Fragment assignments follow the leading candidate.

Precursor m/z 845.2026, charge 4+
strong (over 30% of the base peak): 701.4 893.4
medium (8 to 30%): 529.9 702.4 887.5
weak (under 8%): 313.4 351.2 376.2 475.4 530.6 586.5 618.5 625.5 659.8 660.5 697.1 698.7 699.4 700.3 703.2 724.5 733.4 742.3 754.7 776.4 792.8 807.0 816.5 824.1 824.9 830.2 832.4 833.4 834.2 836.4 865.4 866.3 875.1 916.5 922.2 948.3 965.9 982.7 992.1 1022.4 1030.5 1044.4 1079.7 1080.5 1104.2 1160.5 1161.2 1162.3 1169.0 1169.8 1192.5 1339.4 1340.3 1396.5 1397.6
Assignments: 376.2 -> y1, 475.4 -> y2, 701.4 -> y4, 351.2 -> y4++, 529.9 -> y5++, 824.9 -> y10++, 948.3 -> y12++, 893.4 -> y19+++, 1030.5 -> b16++, 1104.2 -> b17++, 1160.5 -> b18++, 1339.4 -> b19++, 887.5 -> y19-H2O+++, 807.0 -> b12-H2O++, 702.4 -> y4 13C
Candidate: (tmt)-NIDQSEFEGFSFVNSEFLK(tmt)PEVK(tmt) (confidence 0.99)
Formula: C147[13C]12H240N31[15N]3O46
Mass error: +0.4 ppm
Intensity explained: 73%
Protein: Isoform Beta-II of Protein kinase C beta type (Prkcb, P68404-2)
Location: 650-672
Organism: Mus musculus
Observed mass: 3376.781 Da
Order taken from the database: N1-Q4, S5-S11, F12-V13, N14-E16, P20-E21

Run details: The analysed material came from Mus musculus. Proteins were digested with trypsin. Note that fragmentation was by CID. Fragments were measured at unit resolution, so match them within 0.5 m/z.